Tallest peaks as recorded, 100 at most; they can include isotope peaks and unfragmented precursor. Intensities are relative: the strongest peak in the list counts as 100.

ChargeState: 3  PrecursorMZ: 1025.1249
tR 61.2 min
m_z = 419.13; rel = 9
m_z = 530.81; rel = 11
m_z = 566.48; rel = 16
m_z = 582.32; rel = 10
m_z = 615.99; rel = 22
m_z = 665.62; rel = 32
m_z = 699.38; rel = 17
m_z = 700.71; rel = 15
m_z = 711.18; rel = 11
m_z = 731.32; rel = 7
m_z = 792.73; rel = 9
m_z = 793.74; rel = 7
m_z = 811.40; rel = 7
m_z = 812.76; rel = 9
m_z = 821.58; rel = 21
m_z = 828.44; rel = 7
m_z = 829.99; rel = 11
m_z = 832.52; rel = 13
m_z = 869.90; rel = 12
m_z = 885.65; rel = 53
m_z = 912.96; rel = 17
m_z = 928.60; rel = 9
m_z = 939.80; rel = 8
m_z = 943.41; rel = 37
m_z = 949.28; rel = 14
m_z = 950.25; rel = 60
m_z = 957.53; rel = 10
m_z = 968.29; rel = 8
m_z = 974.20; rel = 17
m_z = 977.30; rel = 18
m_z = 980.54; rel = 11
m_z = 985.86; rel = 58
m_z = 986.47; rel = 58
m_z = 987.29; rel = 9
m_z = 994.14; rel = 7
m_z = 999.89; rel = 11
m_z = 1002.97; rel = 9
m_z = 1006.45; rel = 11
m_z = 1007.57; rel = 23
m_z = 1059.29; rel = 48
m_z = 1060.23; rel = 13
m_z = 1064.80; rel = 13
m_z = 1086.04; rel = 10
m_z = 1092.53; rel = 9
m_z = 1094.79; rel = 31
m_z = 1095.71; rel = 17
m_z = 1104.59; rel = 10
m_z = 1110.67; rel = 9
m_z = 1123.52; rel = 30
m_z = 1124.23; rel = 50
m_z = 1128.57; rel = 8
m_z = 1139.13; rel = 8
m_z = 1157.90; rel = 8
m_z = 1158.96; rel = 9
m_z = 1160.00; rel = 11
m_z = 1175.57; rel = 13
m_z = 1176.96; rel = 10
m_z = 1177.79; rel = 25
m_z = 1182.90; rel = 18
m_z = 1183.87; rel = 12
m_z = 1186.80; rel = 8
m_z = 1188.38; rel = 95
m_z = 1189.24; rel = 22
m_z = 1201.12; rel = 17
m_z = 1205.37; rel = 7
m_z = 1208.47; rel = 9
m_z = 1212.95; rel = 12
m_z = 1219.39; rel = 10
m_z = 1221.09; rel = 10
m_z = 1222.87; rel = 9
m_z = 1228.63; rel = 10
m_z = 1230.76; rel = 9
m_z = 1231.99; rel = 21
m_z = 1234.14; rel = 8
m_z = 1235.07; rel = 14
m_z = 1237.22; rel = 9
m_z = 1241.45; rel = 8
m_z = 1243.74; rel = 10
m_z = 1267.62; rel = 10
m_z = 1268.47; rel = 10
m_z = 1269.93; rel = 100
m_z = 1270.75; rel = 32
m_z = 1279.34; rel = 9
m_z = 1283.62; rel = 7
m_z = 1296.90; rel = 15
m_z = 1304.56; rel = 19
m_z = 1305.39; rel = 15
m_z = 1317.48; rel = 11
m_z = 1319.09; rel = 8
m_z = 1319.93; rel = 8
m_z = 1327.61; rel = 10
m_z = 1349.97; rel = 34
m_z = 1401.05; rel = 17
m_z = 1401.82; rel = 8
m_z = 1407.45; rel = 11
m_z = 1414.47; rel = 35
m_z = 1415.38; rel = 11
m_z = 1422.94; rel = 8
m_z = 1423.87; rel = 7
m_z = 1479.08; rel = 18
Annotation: {"530.81": "b9^2", "566.48": "b10^2 or b5", "615.99": "b11^2", "665.62": "b12^2", "699.38": "y5", "821.58": "b15^2", "832.52": "b7", "885.65": "b16^2", "943.41": "b24^3", "950.25": "b17^2", "957.53": "y7", "985.86": "b18^2", "986.47": "b25^3", "1007.57": "y17^2", "1059.29": "b19^2", "1104.59": "y8", "1123.52": "b20^2", "1175.57": "y9", "1188.38": "b21^2", "1230.76": "b11", "1269.93": "b22^2", "1304.56": "y10", "1305.39": "y10+i", "1349.97": "b23^2", "1414.47": "b24^2"}
Best match: HEIEGHEPMAVVAKLQEAFEEYC[+57.0215]EEV, 99%
Calculated mass: 3072.3845 Da
Mass error: -10.3 ppm
Intensity explained: 48%
Backbone bonds with an ion: 15 of 25
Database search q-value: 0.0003
Organism: Bacillus subtilis
Precursor neutral mass: 3072.353 Da
Residues whose order the peaks leave open: H1-E7, P8-M9, A10-V11, A13-L15

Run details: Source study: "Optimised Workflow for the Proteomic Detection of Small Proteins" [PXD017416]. This one is from Bacillus subtilis subsp. subtilis str. 168. Recorded for this sample: strain: 168 trp+; material: cells (intracellular proteins); extract: Arg-C digest; method: LTQ Orbitrap Elite, CID. Fragment ions were generated by CID. Low-resolution MS/MS; allow 0.5 m/z on fragment masses.